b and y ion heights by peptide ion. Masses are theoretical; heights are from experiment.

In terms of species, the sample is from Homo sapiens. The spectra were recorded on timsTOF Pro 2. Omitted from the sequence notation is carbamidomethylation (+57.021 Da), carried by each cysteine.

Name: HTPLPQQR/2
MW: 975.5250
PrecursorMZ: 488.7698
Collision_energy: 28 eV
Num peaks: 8
239.1139 8 b2
303.1775 18 y2
336.1666 5 b3
528.2889 18 y4
641.3729 11 y5
738.4257 100 y6
802.4206 5 b7
839.4734 18 y7

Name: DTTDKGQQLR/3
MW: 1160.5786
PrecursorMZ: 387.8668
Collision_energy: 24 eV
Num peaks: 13
217.0819 11 b2
288.2030 17 y2
365.2219 11 y6++
416.2616 12 y3
422.7354 12 y7++
473.2592 18 y8++
523.7831 13 y9++
544.3202 22 y4
601.3416 100 y5
618.2729 11 b6
729.4366 37 y6
844.4636 6 y7
945.5112 16 y8

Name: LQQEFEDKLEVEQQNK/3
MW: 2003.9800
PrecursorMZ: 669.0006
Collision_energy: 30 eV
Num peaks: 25
242.1499 41 b2
261.1557 75 y2
370.2085 25 b3
373.1956 69 y6++
389.2143 57 y3
499.2511 58 b4
509.7456 58 b8++
517.2729 64 y4
558.3064 34 y9++
566.2877 47 b9++
646.3155 45 y5
646.3195 45 b5
680.3412 71 y11++
680.3432 51 b11++
744.8645 30 b12++
745.3839 48 y6
753.8754 38 y12++
818.3967 100 y13++
874.4265 49 y7
882.4260 64 y14++
946.4553 76 y15++
987.5106 41 y8
1018.4840 16 b8
1115.6055 69 y9
1359.6791 29 y11

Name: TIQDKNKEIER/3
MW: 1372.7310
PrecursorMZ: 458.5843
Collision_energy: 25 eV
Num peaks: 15
304.1616 19 y2
414.7323 15 b7++
417.2456 47 y3
458.7642 59 y7++
516.2776 50 y8++
546.2882 89 y4
580.3069 100 y9++
600.3170 23 b10++
636.8489 63 y10++
674.3832 60 y5
788.4261 26 y6
828.4574 19 b7
916.5211 12 y7
1031.5480 27 y8
1159.6066 27 y9

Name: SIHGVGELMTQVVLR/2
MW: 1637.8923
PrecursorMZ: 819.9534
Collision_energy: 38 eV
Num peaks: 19
338.1823 30 b3
387.2714 25 y3
395.2037 22 b4
486.3398 42 y4
494.2722 36 b5
551.2936 37 b6
614.3984 5 y5
680.3362 60 b7
715.4461 36 y6
793.4203 31 b8
846.4866 30 y7
959.5707 9 y8
1088.6133 24 y9
1145.6348 100 y10
1153.5670 23 b11
1244.7031 19 y11
1301.7246 28 y12
1351.7039 21 b13
1438.7834 18 y13

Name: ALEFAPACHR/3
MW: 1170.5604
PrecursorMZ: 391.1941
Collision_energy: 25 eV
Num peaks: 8
320.6528 49 y5++
461.2395 41 b4
472.2085 85 y3
543.2456 100 y4
640.2984 76 y5
711.3355 42 y6
858.4039 17 y7
860.3971 16 b8

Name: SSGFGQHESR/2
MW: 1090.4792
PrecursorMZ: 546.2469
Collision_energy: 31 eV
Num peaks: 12
262.1510 10 y2
391.1936 56 y3
436.1827 18 b5
528.2525 40 y4
564.2413 17 b6
656.3110 29 y5
701.3002 18 b7
713.3325 100 y6
830.3428 20 b8
860.4009 20 y7
917.3748 34 b9
917.4224 29 y8

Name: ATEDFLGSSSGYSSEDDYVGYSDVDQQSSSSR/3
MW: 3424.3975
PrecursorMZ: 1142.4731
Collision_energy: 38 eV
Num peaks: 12
436.2150 63 y4
523.2471 10 y5
564.2300 57 b5
651.3057 78 y6
677.3141 62 b6
708.3053 63 y13++
757.8395 100 y14++
894.3912 99 y8
995.4316 81 b10
1195.5186 31 y11
1375.0526 62 y26++
1415.6034 50 y13

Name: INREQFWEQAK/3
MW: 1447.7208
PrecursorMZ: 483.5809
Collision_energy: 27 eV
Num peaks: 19
331.1689 10 y5++
346.2085 14 y3
384.2354 6 b3
394.7061 9 b6++
475.2511 33 y4
487.7458 10 b7++
513.2780 17 b4
552.2671 6 b8++
611.3042 13 y9++
616.2964 6 b9++
641.3365 26 b5
651.8149 11 b10++
661.3304 41 y5
668.3256 100 y10++
788.4050 30 b6
808.3988 13 y6
936.4574 2 y7
974.4843 4 b7
1065.5000 5 y8

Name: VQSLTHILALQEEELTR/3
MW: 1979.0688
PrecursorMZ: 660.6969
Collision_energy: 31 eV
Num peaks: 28
276.1666 71 y2
315.1663 42 b3
389.2507 25 y3
390.2242 53 b7++
428.2504 24 b4
446.7662 30 b8++
482.2847 23 b9++
509.2642 45 y8++
518.2933 55 y4
538.8268 41 b10++
647.3359 100 y5
666.3569 37 b6
667.3774 55 b12++
726.3963 12 y12++
776.3785 77 y6
776.9201 27 y13++
779.4410 16 b7
852.9620 29 b15++
876.9781 38 y15++
892.5251 39 b8
904.4371 77 y7
941.0074 57 y16++
963.5622 20 b9
1017.5211 23 y8
1076.6462 30 b10
1088.5582 19 y9
1201.6423 32 y10
1462.7900 5 b13

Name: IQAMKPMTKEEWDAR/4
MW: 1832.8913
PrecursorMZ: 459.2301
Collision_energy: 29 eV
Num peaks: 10
246.1561 100 y2
547.2623 65 y4
669.3752 24 b6
676.3049 34 y5
695.8428 43 y11++
805.3475 27 y6
901.4634 47 b8
933.4424 24 y7
1034.4901 41 y8
1165.5306 34 y9

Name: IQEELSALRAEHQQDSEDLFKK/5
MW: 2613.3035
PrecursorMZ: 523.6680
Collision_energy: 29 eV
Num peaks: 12
275.2078 48 y2
422.2762 49 y3
433.7345 72 y7++
555.2773 73 y9++
619.3066 84 y10++
650.3872 77 y5
752.3574 52 y12++
779.4298 33 y6
866.4618 18 y7
981.4888 48 y8
1001.5031 100 y17++
1040.4825 62 b18++

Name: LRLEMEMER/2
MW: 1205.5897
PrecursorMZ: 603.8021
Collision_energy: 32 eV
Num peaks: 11
270.1924 67 b2
435.2020 100 y3
512.3191 41 b4
564.2446 48 y4
643.3596 45 b5
695.2851 72 y5
772.4022 40 b6
824.3277 69 y6
903.4427 50 b7
937.4117 78 y7
1032.4852 33 b8

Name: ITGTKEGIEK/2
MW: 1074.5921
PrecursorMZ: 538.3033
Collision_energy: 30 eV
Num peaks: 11
215.1390 43 b2
446.2609 78 y4
575.3035 48 y5
630.3457 52 b6
687.3672 71 b7
703.3985 100 y6
800.4512 40 b8
804.4462 39 y7
861.4677 56 y8
929.4938 42 b9
962.5153 61 y9